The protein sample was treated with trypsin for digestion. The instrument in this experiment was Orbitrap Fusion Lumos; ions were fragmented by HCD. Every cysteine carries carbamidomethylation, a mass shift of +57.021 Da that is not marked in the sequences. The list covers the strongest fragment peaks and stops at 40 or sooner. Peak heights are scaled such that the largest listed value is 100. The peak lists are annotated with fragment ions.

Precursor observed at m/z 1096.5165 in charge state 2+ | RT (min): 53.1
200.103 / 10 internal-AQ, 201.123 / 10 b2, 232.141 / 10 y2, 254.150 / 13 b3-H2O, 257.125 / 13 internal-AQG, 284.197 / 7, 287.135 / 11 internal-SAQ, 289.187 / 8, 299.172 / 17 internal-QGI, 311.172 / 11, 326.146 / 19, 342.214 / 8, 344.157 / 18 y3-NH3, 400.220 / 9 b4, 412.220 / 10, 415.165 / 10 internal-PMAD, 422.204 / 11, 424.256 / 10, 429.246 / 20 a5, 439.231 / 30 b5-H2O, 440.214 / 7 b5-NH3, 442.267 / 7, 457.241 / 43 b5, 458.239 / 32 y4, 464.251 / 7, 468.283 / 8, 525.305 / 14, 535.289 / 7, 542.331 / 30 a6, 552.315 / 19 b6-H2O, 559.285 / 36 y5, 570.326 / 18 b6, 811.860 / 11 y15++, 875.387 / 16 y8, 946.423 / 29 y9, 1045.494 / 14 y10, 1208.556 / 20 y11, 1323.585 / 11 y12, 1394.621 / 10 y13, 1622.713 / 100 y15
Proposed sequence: LSAQGIPMADYVASNDTPEGR
Confidence in the match: very high
Mods: none
Molecular formula: C92H146N26O34S
Theoretical neutral mass: 2191.0215 Da
Error: -1.4 ppm
Bond coverage: 13 of 20
Observed mass: 2191.018 Da